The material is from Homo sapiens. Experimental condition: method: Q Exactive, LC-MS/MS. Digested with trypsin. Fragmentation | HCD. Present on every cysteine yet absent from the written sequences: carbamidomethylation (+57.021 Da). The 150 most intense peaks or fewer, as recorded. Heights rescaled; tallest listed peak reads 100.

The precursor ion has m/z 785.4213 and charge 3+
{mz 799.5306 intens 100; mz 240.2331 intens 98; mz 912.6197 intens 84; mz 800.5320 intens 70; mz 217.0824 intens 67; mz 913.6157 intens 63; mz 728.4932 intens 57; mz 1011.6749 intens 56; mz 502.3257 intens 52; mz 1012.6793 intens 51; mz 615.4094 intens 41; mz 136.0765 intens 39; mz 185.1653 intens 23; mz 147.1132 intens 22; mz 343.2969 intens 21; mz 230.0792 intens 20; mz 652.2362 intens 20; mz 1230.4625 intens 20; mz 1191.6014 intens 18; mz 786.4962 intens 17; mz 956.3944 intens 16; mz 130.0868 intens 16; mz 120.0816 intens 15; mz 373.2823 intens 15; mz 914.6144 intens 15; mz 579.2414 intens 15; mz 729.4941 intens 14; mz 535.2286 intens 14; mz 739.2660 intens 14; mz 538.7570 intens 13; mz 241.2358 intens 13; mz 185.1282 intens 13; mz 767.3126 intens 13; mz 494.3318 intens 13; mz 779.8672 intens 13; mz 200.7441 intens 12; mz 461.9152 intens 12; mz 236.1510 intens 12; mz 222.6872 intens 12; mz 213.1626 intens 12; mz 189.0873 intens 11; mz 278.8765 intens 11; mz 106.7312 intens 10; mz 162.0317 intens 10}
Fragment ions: 120.0816 (immonium F); 130.0868 (y1-NH3+); 136.0765 (immonium Y); 147.1132 (y1+); 185.1282 (internal LA); 189.0873 (a2+); 217.0824 (b2+); 230.0792 (internal ND); 373.2823 (y3+); 502.3257 (y4+); 579.2414 (b6+); 615.4094 (y5+); 728.4932 (y6+); 729.4941 (y6+ isotope); 739.2660 (b7+); 799.5306 (y7+); 800.5320 (y7+ isotope); 912.6197 (y8+); 913.6157 (y8+ isotope); 914.6144 (y8+ 2nd isotope); 1011.6749 (y9+); 1012.6793 (y9+ isotope)
ID: SEASGFCYVNDIVLAILELLK
How sure: almost certain, 99%
Formula: C107H172N24O33S; Calculated mass: 2353.2239 Da; Precursor mass error: +7.7 ppm; Cleavages seen: 11 of 20